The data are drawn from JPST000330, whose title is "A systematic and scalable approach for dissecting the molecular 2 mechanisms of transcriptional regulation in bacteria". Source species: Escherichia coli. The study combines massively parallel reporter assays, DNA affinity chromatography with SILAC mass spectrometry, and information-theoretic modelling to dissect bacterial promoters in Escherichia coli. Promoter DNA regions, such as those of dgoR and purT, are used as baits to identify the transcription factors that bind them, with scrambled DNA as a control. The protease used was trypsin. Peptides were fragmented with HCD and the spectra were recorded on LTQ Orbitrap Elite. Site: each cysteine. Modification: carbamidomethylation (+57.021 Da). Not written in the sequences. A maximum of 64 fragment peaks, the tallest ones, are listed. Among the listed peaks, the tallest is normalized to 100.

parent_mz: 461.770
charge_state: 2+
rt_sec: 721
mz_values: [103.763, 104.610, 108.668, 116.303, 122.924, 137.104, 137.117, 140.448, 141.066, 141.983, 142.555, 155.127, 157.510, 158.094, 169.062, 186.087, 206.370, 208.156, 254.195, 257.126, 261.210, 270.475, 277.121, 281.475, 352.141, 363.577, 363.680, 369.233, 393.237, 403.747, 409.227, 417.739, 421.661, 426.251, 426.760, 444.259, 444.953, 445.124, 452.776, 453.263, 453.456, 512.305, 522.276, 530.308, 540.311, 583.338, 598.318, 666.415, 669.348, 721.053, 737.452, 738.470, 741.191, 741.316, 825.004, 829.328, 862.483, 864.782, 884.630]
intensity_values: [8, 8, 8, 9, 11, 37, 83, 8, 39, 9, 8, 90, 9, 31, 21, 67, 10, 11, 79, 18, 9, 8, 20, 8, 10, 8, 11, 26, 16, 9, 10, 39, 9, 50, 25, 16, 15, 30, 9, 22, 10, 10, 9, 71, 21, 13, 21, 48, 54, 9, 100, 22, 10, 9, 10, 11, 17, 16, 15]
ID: ANAK(+8.01)FEVK(+8.01)
Estimated probability: 0.99
Monoisotopic mass: 921.5255 Da
Share of listed intensity explained: 66%
Bond coverage: 7 of 7
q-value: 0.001
Protein: Large ribosomal subunit protein uL10 (rplJ, P0A7J5)
Residues: 102-109
Residues whose order the peaks leave open: none
Marked peaks:
m/z 155.127: y1
m/z 254.195: y2
m/z 530.308: y4
m/z 666.415: y5
m/z 737.452: y6
m/z 369.233: y6^2
m/z 426.251: y7^2
m/z 186.087: b2
m/z 257.126: b3
m/z 393.237: b4
m/z 540.311: b5
m/z 669.348: b6
m/z 137.117: y1-H2O
m/z 512.305: y4-H2O
m/z 417.739: y7-NH3^2
m/z 169.062: b2-NH3
m/z 158.094: a2
m/z 452.776: precursor-H2O^2
m/z 453.263: precursor-NH3^2
m/z 208.156: int. AK(+8.01)
m/z 277.121: int. FE
m/z 426.760: y7^2 isotope